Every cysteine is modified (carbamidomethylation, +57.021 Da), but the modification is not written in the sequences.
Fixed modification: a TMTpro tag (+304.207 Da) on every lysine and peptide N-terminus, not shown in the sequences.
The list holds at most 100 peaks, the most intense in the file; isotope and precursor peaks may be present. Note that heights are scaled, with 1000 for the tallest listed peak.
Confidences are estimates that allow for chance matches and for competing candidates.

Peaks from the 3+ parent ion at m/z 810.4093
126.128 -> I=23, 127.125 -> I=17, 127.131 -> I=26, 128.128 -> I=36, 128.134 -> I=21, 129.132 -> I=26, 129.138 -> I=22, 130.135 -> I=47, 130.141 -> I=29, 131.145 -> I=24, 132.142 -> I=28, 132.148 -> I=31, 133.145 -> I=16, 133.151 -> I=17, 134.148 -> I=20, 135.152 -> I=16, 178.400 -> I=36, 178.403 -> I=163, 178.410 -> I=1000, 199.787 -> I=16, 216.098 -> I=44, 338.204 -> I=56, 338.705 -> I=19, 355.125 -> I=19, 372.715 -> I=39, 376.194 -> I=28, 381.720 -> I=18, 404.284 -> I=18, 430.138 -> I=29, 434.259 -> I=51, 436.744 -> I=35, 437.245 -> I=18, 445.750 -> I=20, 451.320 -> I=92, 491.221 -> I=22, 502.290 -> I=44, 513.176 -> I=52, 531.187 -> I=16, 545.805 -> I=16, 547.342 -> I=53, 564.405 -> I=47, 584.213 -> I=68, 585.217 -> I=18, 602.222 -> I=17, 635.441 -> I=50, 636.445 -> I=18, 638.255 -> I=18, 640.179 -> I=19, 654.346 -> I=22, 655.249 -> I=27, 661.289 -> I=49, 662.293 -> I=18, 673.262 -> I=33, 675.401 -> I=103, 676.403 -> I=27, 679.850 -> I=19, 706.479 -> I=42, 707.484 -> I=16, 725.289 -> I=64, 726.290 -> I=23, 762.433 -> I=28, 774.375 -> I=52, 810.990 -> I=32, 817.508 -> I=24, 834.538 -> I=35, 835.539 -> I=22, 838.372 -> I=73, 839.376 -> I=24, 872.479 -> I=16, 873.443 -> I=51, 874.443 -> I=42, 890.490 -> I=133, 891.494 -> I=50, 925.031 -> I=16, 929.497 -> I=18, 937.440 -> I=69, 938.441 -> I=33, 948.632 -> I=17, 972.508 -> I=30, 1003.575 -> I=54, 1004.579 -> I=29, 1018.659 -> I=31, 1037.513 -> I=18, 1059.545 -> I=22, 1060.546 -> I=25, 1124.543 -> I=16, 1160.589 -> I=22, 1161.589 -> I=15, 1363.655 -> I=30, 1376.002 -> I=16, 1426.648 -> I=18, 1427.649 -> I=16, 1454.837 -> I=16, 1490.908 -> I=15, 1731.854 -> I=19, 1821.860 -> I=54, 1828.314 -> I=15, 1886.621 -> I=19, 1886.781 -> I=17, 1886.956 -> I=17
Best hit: ELQSQISDTSVVLSM(+15.99)DNSR
How sure: confident
Modified residues: oxidation on M15 | Molecular formula: C93[13C]7H170N26[15N]2O39S | Calculated mass: 2428.2076 Da | Intensity explained: 39% | Bonds covered: 12 of 18 | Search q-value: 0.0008 | Measured neutral mass: 2428.206 Da | Order not shown by the fragments: S7-V11, N17-R19
Peak annotations: 126.128 reporter, 127.125 reporter, 127.131 reporter, 128.128 reporter, 128.134 reporter, 129.132 reporter, 129.138 reporter, 130.135 reporter, 130.141 reporter, 131.145 reporter, 132.142 reporter, 132.148 reporter, 133.145 reporter, 133.151 reporter, 134.148 reporter, 135.152 reporter, 376.194 y3, 434.259 b1, 491.221 y4, 547.342 b2, 638.255 y5, 661.289 y6-CH4SO, 662.293 y6-CH4SO 13C, 675.401 b3, 676.403 b3 13C, 725.289 y6, 726.290 y6 13C, 762.433 b4, 774.375 y7-CH4SO, 838.372 y7, 839.376 y7 13C, 872.479 b5-H2O, 873.443 y8-CH4SO, 874.443 y8-CH4SO 13C, 890.490 b5, 891.494 b5 13C, 937.440 y8, 938.441 y8 13C, 972.508 y9-CH4SO, 1003.575 b6, 1004.579 b6 13C, 1059.545 y10-CH4SO, 1060.546 y10-CH4SO 13C, 1160.589 y11-CH4SO, 1161.589 y11-CH4SO 13C, 1426.648 y13, 1427.649 y13 13C

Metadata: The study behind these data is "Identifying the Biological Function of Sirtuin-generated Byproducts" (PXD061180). The sample was sourced from Homo sapiens. Recorded for this sample: strain: HCT116; material: cell lysate; extract: soluble fraction after 48-58 °C heat gradient; multiplexed treatments: water control, O-acetyl-ADP-ribose, ADP-ribose, nicotinamide, NAD, AMP (1 mM each). Digestion was done with trypsin. Fragmentation by HCD; spectra measured on Orbitrap Fusion Lumos.